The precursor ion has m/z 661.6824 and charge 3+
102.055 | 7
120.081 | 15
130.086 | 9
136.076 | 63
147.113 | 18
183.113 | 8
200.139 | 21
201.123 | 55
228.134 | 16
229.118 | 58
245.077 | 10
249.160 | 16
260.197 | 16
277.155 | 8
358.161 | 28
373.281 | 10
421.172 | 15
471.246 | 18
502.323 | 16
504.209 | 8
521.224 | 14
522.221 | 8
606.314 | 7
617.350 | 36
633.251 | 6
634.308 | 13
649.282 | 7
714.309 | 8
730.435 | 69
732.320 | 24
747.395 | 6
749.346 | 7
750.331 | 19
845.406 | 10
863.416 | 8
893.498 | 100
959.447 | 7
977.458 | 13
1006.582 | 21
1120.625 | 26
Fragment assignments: 102.055 = immonium E; 120.081 = immonium F; 130.086 = y1-NH3; 136.076 = immonium Y; 147.113 = y1; 200.139 = internal-LN-CO; 201.123 = a2; 228.134 = internal-LN; 229.118 = b2; 245.077 = internal-DE; 249.160 = internal-IY-CO; 260.197 = y2; 277.155 = internal-IY; 358.161 = internal-LDE; 373.281 = y3; 421.172 = internal-FGTD; 471.246 = internal-LDEL; 502.323 = y4; 521.224 = internal-YLDE; 617.350 = y5; 649.282 = b6; 730.435 = y6; 732.320 = b7-H2O; 750.331 = b7; 845.406 = b8-H2O; 863.416 = b8; 893.498 = y7; 959.447 = b9-H2O; 977.458 = b9; 1006.582 = y8; 1120.625 = y9
Best hit: VEFGTDTLNIYLDELIK
Reliability: very high, 99%
Elemental formula: C91H143N19O30
Calculated monoisotopic mass: 1982.0248 Da
Mass error: +0.3 ppm
From protein: Alpha-2-macroglobulin-like protein 1 (A2ML1, A8K2U0)
Organism: Homo sapiens
Observed mass: 1982.025 Da
Order taken from the database: V1-E2, F3-D6

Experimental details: The analysed material came from Homo sapiens. The sample: material: saliva; clinical group: healthy; fraction: 8. Proteolytic enzyme: trypsin. Spectra were acquired by HCD fragmentation.